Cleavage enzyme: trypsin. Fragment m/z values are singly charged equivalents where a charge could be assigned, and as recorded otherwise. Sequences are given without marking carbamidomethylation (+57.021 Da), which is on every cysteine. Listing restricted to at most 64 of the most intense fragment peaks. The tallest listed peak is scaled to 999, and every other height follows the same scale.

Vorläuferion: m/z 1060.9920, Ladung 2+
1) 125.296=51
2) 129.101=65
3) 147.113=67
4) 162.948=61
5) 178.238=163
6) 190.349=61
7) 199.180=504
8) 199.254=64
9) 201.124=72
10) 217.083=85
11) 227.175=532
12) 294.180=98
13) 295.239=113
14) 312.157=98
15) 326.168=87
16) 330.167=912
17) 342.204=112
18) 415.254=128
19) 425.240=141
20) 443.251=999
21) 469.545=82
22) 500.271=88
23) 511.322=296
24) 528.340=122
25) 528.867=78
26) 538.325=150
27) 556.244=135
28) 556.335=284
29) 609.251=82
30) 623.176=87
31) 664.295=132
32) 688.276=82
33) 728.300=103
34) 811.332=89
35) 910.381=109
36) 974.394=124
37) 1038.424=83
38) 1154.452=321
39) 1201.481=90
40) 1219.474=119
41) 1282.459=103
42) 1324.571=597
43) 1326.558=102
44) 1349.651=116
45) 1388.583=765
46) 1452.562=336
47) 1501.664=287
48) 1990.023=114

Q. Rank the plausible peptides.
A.
- ILTDLLGIEDYM[Oxidation]GDM[Oxidation]DFK 98%

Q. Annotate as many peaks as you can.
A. 129.101 is y1-H2O, 147.113 is y1, 199.180 is a2, 227.175 is b2, 294.180 is y2, 312.157 is internal LTD-H2O, 330.167 is internal LTD, 342.204 is internal DLL, 415.254 is a4, 425.240 is b4-H2O, 443.251 is b4, 528.340 is a5, 538.325 is b5-H2O, 556.244 is y4, 556.335 is b5, 664.295 is y6-CH4SO, 728.300 is y6, 811.332 is y7-CH4SO, 974.394 is y8-CH4SO, 1282.459 is y10, 1452.562 is y12